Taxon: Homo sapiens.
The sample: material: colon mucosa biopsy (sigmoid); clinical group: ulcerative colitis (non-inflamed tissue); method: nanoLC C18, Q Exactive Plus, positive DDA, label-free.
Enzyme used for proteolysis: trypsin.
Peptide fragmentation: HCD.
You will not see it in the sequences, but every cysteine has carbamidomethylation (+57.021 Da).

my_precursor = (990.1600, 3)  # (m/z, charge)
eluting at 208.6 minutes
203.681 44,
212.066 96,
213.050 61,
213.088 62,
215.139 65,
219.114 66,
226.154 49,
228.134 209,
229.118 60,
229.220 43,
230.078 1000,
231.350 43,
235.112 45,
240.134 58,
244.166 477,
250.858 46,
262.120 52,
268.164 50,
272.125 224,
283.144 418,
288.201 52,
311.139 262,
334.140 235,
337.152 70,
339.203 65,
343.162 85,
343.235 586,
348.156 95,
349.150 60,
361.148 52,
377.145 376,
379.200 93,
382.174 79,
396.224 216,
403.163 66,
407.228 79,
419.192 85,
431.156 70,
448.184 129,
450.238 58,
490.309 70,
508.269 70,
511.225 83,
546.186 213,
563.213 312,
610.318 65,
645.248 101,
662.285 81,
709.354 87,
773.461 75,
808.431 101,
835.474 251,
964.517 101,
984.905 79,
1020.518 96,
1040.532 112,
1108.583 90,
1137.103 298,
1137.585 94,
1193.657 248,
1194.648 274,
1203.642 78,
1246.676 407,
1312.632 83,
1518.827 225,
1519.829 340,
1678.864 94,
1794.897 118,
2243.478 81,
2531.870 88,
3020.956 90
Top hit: DNFADVQVSVVDCPDLTKEPFTFPVK selected as M+1 0.90
Cleavages seen: 12 of 25; Protein match: Ester hydrolase C11orf54 (C11orf54, Q9H0W9); Species: Homo sapiens; Observed mass: 2967.458 Da (M+1 peak); Order not fixed by the main ion series: D1-N2, Q7-D12, P14-L16, T17-K18, P20-T22, P24-K26
Interpreted peaks: 230.078 = b2, 343.235 = y3, 377.145 = b3, 1519.829 = y13 13C, 563.213 = b5, 835.474 = y7, 1193.657 = y10, 334.140 = int FAD, 1518.827 = y13, 546.186 = b5-NH3, 448.184 = b4, 964.517 = y8, 645.248 = b6-NH3, 212.066 = b2-H2O, 1678.864 = y14, 343.162 = int DVQ, 662.285 = b6, 431.156 = b4-NH3, 490.309 = y4, 213.050 = b2-NH3, 349.150 = a3